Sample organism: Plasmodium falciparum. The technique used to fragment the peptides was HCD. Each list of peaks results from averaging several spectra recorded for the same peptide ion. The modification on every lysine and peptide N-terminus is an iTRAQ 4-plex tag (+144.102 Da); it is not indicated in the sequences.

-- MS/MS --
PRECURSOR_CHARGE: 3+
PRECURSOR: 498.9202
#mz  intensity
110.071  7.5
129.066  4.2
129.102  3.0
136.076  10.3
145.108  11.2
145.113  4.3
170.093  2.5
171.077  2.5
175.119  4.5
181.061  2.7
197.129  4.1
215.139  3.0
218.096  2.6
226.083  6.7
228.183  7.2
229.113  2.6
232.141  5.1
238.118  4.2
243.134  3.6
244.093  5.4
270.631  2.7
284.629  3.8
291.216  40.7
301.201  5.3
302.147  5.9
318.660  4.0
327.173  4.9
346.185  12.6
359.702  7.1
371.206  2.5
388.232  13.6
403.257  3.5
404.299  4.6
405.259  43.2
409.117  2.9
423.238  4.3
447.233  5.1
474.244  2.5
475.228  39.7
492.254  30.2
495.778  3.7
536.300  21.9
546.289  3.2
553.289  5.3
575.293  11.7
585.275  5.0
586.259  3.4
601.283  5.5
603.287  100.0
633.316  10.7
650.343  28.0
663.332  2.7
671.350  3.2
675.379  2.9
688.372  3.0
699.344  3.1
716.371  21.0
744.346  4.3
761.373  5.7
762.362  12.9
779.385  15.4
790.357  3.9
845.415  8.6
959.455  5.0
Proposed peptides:
1) SNEQIENMNK, probability 99%
Elemental formula: C55[13C]6H103N17[15N]2O22S
Theoretical neutral mass: 1493.7388 Da
Intensity explained: 71%
Residues whose order the peaks leave open: none
Peak assignments: 291.216 is y1, 405.259 is y2, 536.300 is y3, 650.343 is y4, 779.385 is y5, 575.293 is y8++, 232.141 is b1, 346.185 is b2, 475.228 is b3, 603.287 is b4, 716.371 is b5, 845.415 is b6, 959.455 is b7, 388.232 is y2-NH3, 633.316 is y4-NH3, 761.373 is y5-H2O, 762.362 is y5-NH3, 585.275 is b4-H2O, 586.259 is b4-NH3, 699.344 is b5-NH3, 447.233 is a3, 688.372 is a5, 215.139 is internal-IE-CO, 226.083 is internal-NE-H2O, 243.134 is internal-IE, 244.093 is internal-NE, 145.108 is cleaved tag